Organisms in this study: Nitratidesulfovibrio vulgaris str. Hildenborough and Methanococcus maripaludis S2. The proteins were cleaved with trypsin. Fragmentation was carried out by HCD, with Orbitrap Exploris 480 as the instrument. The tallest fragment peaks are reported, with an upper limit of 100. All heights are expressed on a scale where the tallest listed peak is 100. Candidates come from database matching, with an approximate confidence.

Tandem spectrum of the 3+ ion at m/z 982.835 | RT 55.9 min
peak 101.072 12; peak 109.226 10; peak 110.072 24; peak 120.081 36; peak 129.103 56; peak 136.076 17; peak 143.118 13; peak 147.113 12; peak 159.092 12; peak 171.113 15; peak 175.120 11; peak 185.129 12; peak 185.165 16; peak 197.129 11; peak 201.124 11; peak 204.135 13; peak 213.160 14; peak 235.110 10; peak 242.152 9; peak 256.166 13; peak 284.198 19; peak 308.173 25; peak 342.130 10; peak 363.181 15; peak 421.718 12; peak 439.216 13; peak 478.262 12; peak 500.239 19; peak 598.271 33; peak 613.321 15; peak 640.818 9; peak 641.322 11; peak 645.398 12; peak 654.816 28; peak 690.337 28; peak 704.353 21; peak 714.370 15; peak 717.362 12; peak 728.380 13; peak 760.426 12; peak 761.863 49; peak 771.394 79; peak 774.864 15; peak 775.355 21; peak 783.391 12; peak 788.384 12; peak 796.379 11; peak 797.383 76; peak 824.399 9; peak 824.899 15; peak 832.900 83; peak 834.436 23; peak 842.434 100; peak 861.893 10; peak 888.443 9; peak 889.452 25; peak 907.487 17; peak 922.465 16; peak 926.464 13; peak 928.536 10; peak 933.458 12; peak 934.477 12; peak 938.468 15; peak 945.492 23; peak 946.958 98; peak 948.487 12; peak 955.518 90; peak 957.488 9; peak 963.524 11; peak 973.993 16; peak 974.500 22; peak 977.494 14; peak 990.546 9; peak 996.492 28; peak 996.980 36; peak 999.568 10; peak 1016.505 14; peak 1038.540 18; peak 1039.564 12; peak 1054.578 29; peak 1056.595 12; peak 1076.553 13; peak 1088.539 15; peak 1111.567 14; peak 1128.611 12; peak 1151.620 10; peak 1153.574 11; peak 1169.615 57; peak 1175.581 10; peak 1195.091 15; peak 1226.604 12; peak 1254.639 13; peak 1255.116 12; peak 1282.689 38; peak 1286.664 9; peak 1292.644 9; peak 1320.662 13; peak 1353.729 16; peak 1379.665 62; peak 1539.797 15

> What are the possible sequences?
{"IGHMGTQAHFDLVDAALDVIAGTLHGMR": "99%"}

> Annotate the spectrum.
Q immonium at 101.072, H immonium at 110.072, F immonium at 120.081, a2 at 143.118, b2 at 171.113, y1 at 175.120, AL internal at 185.129, LV-CO internal at 185.165, LV internal at 213.160, IAG internal at 242.152, AAL internal at 256.166, VIA internal at 284.198, b3 at 308.173, y3 at 363.181, y8 2+ at 421.718, b4 at 439.216, y9 2+ at 478.262, y4 at 500.239, b11 2+ at 598.271, y5 at 613.321, b12 2+ at 654.816, b13 2+ at 704.353, y6 at 714.370, b14 2+ at 761.863, y7 at 771.394, b15-H2O 2+ at 788.384, b8 at 796.379, b15 2+ at 797.383, b16-NH3 2+ at 824.399, b16-NH3 2+ 13C at 824.899, b16 2+ at 832.900, y8 at 842.434, b17 2+ at 889.452, b18 2+ at 946.958, y9 at 955.518, b19 2+ at 996.492, y10 at 1054.578, b21 2+ at 1088.539, y21 2+ at 1111.567, y11-H2O at 1151.620, y11 at 1169.615, y22 2+ at 1175.581, y24 2+ at 1254.639, y12 at 1282.689, b25 2+ at 1292.644, y13 at 1353.729, y26-H2O 2+ at 1379.665, y15 at 1539.797

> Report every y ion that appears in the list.
y1, y3, y4, y5, y6, y7, y8, y9, y10, y11, y12, y13, y15, y21, y22 and y24.